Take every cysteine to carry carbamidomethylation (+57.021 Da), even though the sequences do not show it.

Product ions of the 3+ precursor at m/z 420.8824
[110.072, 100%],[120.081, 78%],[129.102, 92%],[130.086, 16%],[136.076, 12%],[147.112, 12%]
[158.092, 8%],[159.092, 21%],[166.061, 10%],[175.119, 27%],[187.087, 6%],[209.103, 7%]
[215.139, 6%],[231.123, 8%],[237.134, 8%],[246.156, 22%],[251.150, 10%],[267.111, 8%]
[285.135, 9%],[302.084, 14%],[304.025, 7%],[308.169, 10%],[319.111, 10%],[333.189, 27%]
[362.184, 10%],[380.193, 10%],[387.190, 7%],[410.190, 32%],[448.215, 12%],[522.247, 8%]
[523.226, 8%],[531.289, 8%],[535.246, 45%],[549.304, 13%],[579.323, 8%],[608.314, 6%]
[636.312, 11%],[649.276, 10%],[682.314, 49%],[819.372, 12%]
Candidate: AKEIHFSDSAR (prob. 98%)
Calculated mass: 1259.6258 Da; Intensity explained: 60%; Bond coverage: 7 of 10; Protein match: Chaperonin GroEL (groEL, A0AAI8QI73); Residues: 2-12; Protein's organism: Helicobacter cinaedi; Precursor neutral mass: 1259.625 Da
Peaks accounted for: 110.072 imm H; 120.081 imm F; 158.092 y(1)-NH3; 175.119 y(1); 246.156 y(2); 251.150 internal IH; 285.135 internal HF; 333.189 y(3); 362.184 internal EIH-H2O; 380.193 internal EIH; 410.190 y(7)²⁺; 448.215 y(4); 522.247 y(9)-H2O²⁺; 535.246 y(5); 579.323 b(5); 682.314 y(6); 819.372 y(7)

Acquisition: The specimen is from Helicobacter cinaedi CCUG 18818 = ATCC BAA-847. Bacterial cells lysed in SDS/urea, reduced with DTT, alkylated with iodoacetamide, trypsin digested, StageTip desalted; nanoLC on 50 cm C18 column, Q Exactive HF-X DDA top-15 HCD; Mascot and X! Tandem search. Conditions of this sample: strain: ATCC BAA-847. The protease used was trypsin.